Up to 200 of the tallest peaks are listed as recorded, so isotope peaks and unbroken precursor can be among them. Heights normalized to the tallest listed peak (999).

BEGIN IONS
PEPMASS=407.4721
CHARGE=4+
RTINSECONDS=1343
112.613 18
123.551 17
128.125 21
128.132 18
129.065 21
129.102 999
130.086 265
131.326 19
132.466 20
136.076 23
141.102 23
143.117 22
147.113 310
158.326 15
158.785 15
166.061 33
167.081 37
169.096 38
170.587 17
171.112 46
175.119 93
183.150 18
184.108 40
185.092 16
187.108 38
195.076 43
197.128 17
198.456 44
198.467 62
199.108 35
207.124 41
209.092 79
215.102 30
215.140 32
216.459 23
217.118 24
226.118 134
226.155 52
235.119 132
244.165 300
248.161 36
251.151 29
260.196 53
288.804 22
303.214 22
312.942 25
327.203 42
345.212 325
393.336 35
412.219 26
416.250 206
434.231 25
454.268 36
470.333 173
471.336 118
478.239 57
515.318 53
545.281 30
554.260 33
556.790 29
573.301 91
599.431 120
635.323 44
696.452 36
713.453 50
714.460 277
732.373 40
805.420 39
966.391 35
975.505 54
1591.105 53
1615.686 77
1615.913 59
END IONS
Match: DKPHLQQQHVAPTK (99%)
Cleavages seen: 7 of 13
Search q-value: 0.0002
Measured neutral mass: 1625.859 Da
Order not shown by the fragments: D1-H4, L5-Q8
Peak assignments:
mz,ion
129.10,y_1-18
345.21,y_3
147.11,y_1
130.09,y_1-17
416.25,y_4
226.12,b_2-18
478.24,b_4
975.51,b_8
515.32,y_5
327.20,y_3-18
732.37,b_13-17^2
248.16,y_2

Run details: This one is from Schistosoma mansoni. Experimental condition: material: esophageal fragment of adult worm; time: adult, 45 days after mouse infection. enzyme=trypsin. Data were collected on Q Exactive HF.